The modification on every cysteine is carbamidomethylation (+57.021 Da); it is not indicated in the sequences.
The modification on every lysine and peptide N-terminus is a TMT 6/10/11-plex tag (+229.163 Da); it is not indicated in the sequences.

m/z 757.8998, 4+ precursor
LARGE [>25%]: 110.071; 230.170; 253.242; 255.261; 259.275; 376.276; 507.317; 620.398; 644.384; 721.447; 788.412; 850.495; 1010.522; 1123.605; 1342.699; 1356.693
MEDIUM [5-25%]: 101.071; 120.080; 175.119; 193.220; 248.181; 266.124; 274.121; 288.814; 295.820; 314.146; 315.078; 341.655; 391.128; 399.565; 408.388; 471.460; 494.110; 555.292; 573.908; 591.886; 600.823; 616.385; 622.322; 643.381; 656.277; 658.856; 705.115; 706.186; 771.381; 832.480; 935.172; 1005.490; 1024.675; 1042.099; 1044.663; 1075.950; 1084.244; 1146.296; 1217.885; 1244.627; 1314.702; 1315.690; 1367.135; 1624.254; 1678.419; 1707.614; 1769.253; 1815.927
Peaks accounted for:
376.28	y1 +K
507.32	y2 +M
620.40	y3 +I
721.45	y4 +T
850.50	y5 +E
1010.52	y6 +C
1123.61	y7 +L
788.41	b5
622.32	b9^2
1342.70	b10 +V
832.48	y5-H2O
771.38	b5-NH3
1314.70	a10
266.12	internal HQ
274.12	internal LC
314.15	internal QNA
391.13	internal CET
555.29	internal PPNFV
101.07	immonium Q
110.07	immonium H
120.08	immonium F
230.17	intact tag
Potential peptides: {"GTERDPPNFVHQNAILCETIMK": 0.90}
Modifications: only the fixed ones
Mass error: +0.8 ppm
Share of listed intensity explained: 51%
Cleavages seen: 10 of 21
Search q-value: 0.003
Organism: Mytilus galloprovincialis
Order taken from the database: G1-D5, P6-F9, H11-I15

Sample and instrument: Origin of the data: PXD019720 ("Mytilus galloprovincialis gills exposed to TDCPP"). Taxon: Mytilus galloprovincialis. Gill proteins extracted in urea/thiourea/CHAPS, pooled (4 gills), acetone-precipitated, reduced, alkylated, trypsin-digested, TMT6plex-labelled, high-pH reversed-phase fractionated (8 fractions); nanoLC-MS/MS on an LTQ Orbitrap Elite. Experimental condition: run type: fraction series; material: gills; mixed conditions: control, solvent control (acetone) and TDCPP 10 µg/L at 7 and 28 days; extract: high pH reversed-phase peptide fraction; fraction: fraction 5. The enzyme used for digestion was trypsin. Measured on LTQ Orbitrap Elite.